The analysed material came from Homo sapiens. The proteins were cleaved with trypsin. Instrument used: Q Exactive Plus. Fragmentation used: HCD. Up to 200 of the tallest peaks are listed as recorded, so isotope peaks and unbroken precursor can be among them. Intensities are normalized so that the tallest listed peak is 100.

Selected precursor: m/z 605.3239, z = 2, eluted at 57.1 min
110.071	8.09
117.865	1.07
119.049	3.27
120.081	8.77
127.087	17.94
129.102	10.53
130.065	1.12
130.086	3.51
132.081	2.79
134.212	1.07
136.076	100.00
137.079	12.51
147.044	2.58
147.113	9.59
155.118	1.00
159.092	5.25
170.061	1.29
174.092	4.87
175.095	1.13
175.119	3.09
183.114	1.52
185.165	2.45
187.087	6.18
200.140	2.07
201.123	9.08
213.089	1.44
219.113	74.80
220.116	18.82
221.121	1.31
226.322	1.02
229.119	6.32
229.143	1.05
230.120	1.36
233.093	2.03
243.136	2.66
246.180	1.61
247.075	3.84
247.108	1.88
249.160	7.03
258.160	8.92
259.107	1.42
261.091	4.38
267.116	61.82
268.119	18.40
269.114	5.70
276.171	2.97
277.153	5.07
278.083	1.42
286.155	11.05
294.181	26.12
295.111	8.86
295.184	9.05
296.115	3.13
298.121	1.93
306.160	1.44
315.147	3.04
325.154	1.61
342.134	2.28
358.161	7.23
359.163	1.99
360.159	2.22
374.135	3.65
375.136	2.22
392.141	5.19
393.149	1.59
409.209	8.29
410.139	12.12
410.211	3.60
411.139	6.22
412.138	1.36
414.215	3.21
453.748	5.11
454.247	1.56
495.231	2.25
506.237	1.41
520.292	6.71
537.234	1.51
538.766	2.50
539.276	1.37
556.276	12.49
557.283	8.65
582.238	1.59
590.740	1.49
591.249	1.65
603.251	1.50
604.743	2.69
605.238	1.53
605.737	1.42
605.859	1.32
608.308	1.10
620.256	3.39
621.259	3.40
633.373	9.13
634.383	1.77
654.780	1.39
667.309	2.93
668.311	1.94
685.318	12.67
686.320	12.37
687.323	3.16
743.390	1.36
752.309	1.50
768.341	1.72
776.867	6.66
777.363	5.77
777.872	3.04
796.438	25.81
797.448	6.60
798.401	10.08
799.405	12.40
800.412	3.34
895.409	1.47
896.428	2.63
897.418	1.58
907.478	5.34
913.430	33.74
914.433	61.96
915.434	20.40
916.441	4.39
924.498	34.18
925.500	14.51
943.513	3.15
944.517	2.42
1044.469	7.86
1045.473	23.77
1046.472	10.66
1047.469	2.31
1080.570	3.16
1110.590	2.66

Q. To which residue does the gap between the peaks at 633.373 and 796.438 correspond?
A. gap=163.065; residue=tyrosine (Y); residue mass=163.063

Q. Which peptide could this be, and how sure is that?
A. VWQYITLMR (99%)

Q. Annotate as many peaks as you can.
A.
175.12: y1 +R
306.16: y2 +M
520.29: y4 +TL
633.37: y5 +I
796.44: y6 +Y
924.50: y7 +Q
286.16: b2 +VW
414.22: b3 +Q
907.48: y7-17
453.75: y7-18^2+
258.16: a2
136.08: imm Y
159.09: imm W
137.08: imm Y isotope
454.25: y7-18^2+ isotope
634.38: y5 isotope
797.45: y6 isotope
925.50: y7 isotope

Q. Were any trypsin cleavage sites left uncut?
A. No, none.

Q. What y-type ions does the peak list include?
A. y1, y2, y4, y5, y6 and y7.

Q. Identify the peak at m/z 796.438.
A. m/z 796.438 is due to y6, that is, the last 6 residues (YITLMR), charge 1+.